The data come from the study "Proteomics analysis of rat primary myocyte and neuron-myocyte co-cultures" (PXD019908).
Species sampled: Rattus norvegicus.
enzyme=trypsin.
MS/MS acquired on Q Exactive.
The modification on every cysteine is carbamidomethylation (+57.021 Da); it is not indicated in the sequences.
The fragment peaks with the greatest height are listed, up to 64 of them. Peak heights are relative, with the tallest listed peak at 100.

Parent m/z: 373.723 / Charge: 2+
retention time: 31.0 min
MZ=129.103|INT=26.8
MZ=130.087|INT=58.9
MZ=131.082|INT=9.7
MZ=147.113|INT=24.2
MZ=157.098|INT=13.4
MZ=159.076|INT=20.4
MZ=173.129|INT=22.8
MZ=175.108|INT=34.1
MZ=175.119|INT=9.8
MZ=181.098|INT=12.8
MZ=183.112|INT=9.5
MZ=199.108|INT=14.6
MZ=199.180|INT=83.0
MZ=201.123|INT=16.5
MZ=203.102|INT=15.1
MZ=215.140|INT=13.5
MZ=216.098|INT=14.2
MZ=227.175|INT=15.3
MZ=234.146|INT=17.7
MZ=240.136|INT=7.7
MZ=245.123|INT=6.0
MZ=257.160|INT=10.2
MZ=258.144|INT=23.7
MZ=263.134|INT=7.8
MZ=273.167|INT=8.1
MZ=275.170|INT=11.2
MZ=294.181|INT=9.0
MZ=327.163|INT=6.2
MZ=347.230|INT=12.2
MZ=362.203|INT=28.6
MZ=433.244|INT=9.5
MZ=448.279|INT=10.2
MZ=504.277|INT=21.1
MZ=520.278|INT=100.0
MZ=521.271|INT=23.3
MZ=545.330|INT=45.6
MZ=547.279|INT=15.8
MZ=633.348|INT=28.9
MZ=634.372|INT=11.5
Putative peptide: LLSASQK
Confidence: 99%
Modified residues: none | Chemical formula: C32H59N9O11 | Theoretical neutral mass: 745.4334 Da | Backbone bonds with an ion: 6 of 6 | Protein: Cytochrome c oxidase subunit 4 isoform 1, mitochondrial (Cox4i1, P10888) | Position in protein: 54-60
Interpreted peaks: 129.103: y(1)-H2O | 130.087: y(1)-NH3 | 131.082: SA-CO internal | 147.113: y(1) | 159.076: SA internal | 173.129: LS-CO internal | 183.112: LS-H2O internal | 199.180: a(2) | 201.123: LS internal | 216.098: SQ internal | 227.175: b(2) | 257.160: y(2)-H2O | 258.144: y(2)-NH3 | 275.170: y(2) | 362.203: y(3) | 433.244: y(4) | 520.278: y(5) | 633.348: y(6)